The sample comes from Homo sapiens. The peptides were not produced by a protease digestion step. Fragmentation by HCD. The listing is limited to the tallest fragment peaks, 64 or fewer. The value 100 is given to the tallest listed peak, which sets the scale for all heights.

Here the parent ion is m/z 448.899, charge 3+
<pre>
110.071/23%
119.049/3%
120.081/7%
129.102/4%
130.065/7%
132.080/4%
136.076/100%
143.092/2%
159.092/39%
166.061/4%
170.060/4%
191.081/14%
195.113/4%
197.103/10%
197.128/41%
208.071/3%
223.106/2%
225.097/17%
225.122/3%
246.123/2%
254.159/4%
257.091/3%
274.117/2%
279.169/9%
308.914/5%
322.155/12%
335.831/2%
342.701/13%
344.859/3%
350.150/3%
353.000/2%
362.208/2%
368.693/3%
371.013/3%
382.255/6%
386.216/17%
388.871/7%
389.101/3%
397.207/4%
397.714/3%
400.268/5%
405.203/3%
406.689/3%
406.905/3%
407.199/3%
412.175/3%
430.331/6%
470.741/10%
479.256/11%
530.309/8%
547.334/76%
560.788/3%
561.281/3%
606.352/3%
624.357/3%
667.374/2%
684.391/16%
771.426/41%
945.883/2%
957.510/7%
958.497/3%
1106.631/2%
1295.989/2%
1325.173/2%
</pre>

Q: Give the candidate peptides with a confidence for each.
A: [-17.0265]-QLYWSHPRKF
P(correct): 0.99

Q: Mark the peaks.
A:
110.07  immonium H
120.08  immonium F
136.08  immonium Y
159.09  immonium W
197.10  internal SH-28
197.13  a2
225.10  internal SH
225.12  b2
246.12  internal WS-28
254.16  internal PR
274.12  internal WS
322.16  internal YW-28
342.70  y5^2
350.15  internal YW
382.26  internal PRK
386.22  y6^2
470.74  y7-17^2
479.26  y7^2
530.31  y4-17
547.33  y4
560.79  y8^2
684.39  y5
771.43  y6
957.51  y7

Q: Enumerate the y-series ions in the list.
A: y4, y5, y6, y7 and y8.

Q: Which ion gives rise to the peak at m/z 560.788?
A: m/z 560.788 is due to y8^2, that is, the last 8 residues (YWSHPRKF), charge 2+.

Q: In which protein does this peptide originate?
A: Small ribosomal subunit protein uS14 (RPS29, P62273), residues 5 to 14.